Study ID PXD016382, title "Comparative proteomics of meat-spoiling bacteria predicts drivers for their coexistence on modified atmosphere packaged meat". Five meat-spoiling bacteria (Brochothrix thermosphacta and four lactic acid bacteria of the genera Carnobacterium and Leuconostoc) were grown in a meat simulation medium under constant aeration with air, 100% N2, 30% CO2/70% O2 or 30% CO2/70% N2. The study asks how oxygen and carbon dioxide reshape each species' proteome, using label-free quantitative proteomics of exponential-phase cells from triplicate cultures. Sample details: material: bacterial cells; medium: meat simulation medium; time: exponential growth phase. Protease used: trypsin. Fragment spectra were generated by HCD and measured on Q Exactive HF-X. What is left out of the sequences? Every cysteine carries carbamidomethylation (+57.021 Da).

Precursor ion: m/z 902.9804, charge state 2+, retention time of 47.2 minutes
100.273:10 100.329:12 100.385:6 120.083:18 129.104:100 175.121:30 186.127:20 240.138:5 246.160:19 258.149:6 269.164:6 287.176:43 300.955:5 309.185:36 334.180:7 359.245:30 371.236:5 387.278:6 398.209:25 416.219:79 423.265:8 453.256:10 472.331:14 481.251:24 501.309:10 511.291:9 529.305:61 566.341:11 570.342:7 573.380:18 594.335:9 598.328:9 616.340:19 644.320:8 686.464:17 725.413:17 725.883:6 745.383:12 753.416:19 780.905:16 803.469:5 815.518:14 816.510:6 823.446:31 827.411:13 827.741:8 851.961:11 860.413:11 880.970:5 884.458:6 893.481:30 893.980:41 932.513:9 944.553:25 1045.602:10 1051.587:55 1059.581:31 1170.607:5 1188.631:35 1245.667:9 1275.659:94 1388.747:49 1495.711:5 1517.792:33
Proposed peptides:
  TGKELSEDEELTILAR with an M+1 precursor (0.90)
PTMs: none
Molecular formula: C76H130N20O30
Explained intensity: 63%
Bonds covered: 14 of 15
Measured neutral mass: 1803.946 Da (M+1 peak)
Peak assignments:
mz,ion
1275.66,y11
416.22,b4
529.31,b5
1388.75,y12
287.18,b3
893.98,precursor-H2O^2+ M+1
1188.63,y10
1517.79,y13
1059.58,y9
823.45,y14^2+
359.25,y3
893.48,precursor-H2O^2+
175.12,y1
944.55,y8
398.21,b4-H2O
186.13,internal-GK
616.34,b6
246.16,y2
573.38,y5
686.46,y6
472.33,y4
745.38,b7
860.41,b8
851.96,y15^2+
501.31,a5
511.29,b5-H2O
598.33,b6-H2O
269.16,b3-H2O
258.15,internal-KE
1170.61,y10-H2O
240.14,internal-KE-H2O
371.24,internal-KEL
Probably co-isolated: LLQGFGHPEMGHILVR/2 at m/z 902.50, with y3 387.28, b7 753.42, y9 1051.59, y11 1245.67